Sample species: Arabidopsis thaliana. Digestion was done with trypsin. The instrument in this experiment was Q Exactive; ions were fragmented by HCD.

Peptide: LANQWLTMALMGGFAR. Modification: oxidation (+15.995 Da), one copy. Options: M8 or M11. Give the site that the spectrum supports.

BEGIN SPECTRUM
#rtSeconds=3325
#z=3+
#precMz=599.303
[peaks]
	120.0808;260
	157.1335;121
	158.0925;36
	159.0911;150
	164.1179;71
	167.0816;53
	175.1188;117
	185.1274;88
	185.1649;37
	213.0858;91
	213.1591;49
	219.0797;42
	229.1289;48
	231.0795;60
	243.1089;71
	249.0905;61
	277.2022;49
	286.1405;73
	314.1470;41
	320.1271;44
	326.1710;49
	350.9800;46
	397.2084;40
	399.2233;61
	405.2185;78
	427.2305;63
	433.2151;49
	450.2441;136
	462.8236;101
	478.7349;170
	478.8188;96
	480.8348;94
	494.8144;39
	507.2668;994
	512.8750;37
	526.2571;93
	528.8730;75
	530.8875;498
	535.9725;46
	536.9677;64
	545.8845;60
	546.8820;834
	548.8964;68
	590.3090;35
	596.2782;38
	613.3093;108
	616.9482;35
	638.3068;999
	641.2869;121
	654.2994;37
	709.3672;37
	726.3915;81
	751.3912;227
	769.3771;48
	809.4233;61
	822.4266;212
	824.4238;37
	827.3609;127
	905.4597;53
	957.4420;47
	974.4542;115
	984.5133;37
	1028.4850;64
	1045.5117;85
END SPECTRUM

Fits M8, not M11: y6 at 638.3068, y7 at 751.3912 and y8 at 822.4266. Result: site M8, LANQWLTM(ox)ALMGGFAR.

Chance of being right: 99%
Peak assignments: 120.0808 [immonium F] | 157.1335 [a2] | 158.0925 [y1-17] | 159.0911 [immonium W] | 175.1188 [y1] | 185.1274 [b2] | 219.0797 [internal-M(ox)A] | 229.1289 [y2-17] | 231.0795 [internal-TM(ox)-18] | 243.1089 [internal-NQ] | 249.0905 [internal-TM(ox)] | 314.1470 [internal-ANQ] | 320.1271 [internal-TM(ox)A] | 427.2305 [b4] | 433.2151 [y4-17] | 450.2441 [y4] | 507.2668 [y5] | 596.2782 [b5-17] | 613.3093 [b5] | 638.3068 [y6] | 709.3672 [b6-17] | 726.3915 [b6] | 751.3912 [y7] | 809.4233 [b7-18] | 822.4266 [y8] | 905.4597 [y9-64] | 957.4420 [b8-17] | 1028.4850 [b9-17] | 1045.5117 [b9]